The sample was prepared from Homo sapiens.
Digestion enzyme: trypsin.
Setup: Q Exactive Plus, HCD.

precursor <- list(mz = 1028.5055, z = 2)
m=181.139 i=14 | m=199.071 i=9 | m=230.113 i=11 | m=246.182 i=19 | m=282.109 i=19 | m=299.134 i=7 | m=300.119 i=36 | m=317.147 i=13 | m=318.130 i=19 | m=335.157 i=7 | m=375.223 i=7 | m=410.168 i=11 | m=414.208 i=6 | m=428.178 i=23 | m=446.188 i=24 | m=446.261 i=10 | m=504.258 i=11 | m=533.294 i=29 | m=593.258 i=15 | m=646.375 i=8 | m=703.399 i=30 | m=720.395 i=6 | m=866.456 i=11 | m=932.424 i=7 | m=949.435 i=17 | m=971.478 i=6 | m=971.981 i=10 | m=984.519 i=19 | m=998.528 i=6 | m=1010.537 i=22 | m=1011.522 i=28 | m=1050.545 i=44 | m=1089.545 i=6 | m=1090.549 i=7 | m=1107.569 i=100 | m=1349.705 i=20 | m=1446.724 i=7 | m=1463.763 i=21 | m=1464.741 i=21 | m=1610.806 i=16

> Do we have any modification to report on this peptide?
Yes. To be listed: acetylation on the N-terminus and a diglycine remnant of ubiquitin on K7.

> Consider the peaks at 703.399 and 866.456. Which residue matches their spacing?
The spacing comes out at 163.057. That corresponds to tyrosine (Y), residue mass 163.063.

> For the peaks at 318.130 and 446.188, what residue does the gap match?
The separation is 128.058, consistent with glutamine (Q) at residue mass 128.059.

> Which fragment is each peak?
y2+ +VK = 246.182, y3+ +E = 375.223, y4+ +A = 446.261, y5+ +S = 533.294, y6+ +L = 646.375, y7+ +G = 703.399, y8+ +Y = 866.456, y10+ +PS = 1050.545, y11+ +G = 1107.569, y12+ +K[GG] = 1349.705, y14+ +FN = 1610.806, b3+ +[Acetyl]-SST = 318.130, b4+ +Q = 446.188, b5+ +F = 593.258, b7+ +NK[GG] = 949.435, y11-NH3+ = 1090.549, y13-NH3+ = 1446.724, b2-H2O+ = 199.071, b3-H2O+ = 300.119, b4-H2O+ = 428.178, internal TQ = 230.113, internal STQ-H2O = 299.134, internal STQ = 317.147, internal NK[GG]G = 414.208, internal FNK[GG] = 504.258

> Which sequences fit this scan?
[Acetyl]-SSTQFNK[GG]GPSYGLSAEVK (0.99)

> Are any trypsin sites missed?
The peptide contains none.

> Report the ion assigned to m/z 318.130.
Identity of m/z 318.130: b3+ - the first 3 residues (SST), charge 1+.

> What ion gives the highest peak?
m/z 1107.569 = y11+; the last 11 residues (GPSYGLSAEVK), charge 1+.